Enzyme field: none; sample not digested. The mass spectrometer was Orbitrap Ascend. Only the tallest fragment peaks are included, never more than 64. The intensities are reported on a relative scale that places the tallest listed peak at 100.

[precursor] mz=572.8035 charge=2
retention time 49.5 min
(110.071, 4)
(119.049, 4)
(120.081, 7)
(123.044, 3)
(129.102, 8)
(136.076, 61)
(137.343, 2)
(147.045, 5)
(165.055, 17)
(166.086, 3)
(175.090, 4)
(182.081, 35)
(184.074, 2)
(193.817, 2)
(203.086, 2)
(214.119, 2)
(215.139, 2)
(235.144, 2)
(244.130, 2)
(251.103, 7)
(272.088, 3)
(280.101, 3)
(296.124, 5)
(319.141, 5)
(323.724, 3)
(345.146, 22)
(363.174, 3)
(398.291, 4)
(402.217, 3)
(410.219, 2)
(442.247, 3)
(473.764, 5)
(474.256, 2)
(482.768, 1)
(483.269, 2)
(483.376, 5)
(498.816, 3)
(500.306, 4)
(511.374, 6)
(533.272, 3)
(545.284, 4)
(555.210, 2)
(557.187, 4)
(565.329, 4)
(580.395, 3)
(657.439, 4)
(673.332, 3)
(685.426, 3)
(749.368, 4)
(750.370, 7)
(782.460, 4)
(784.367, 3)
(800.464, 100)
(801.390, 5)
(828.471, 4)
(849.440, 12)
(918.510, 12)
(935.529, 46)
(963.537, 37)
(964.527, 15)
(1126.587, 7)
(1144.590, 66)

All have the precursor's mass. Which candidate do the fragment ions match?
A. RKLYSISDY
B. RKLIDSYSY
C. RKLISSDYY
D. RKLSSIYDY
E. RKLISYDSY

C. b and y ions that find a matching peak: 3 for A, 4 for B, 7 for C, 4 for D and 4 for E.

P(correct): 0.99
Marked peaks: immonium Y = 136.076; y1 = 182.081; y2 = 345.146; b3 = 398.291; a4 = 483.376; b4 = 511.374; b5-H2O = 580.395; a6 = 657.439; b6 = 685.426; b7-H2O = 782.460; b7 = 800.464; a8 = 935.529; b8 = 963.537